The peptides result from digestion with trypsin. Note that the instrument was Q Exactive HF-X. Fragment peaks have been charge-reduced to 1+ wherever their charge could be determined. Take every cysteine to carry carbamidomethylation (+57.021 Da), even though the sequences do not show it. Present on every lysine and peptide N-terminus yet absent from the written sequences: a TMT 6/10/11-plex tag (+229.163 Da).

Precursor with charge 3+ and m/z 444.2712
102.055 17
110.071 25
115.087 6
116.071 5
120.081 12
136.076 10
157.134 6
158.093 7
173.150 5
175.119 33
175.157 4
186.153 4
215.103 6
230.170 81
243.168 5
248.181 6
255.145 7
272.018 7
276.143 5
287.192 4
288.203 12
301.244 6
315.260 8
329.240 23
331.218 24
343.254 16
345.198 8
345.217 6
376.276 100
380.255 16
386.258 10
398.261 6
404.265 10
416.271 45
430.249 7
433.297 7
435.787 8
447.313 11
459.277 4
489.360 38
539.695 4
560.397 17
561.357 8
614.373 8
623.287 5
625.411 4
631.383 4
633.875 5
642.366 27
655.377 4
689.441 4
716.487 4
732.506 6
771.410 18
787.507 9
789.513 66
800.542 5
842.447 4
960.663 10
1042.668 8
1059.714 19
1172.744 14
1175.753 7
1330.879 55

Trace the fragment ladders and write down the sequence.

The precursor appears at m/z 444.2712 with charge 3+; its neutral mass is 1329.792 Da.

y series, C-terminal end first, starting from the mass of water plus a proton (19.018):
y1 376.276: +357.258 = K(+229.16)
y2 489.360: +113.084 = L/I
y3 560.397: +71.037 = A
y4 689.441: +129.044 = E
MH+ minus the last y ion: 641.36 = unidentified residues

Starting from a proton (1.007), the b series reads from the N-terminus:
b1 329.240: +328.233 = V with the terminal +229.16
b2 416.271: +87.031 = S
b4 642.366: +226.095 = a gap that fits E + P (order open)
b5 771.410: +129.044 = E
b6 842.447: +71.037 = A
From the final b ion to the full peptide (MH+, water subtracted): 470.34 = a gap that fits K(+229.16) + L/I (order open)

That gives VS<226.095>EALK; these steps do not settle the rest. L stands for leucine or isoleucine, which have the same mass.

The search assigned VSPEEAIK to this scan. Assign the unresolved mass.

PE weighs 226.095, for the gap of 226.095.
The whole peptide comes to 1329.791 Da, against 1329.792 measured.

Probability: 0.99
Fragment matches: 102.06 -> Imm-E, 230.17 -> whole tag, 301.24 -> a1+, 329.24 -> b1+, 376.28 -> y1+, 398.26 -> b2-H2O+, 416.27 -> b2+, 489.36 -> y2+, 560.40 -> y3+, 614.37 -> a4+, 642.37 -> b4+, 689.44 -> y4+, 771.41 -> b5+, 842.45 -> b6+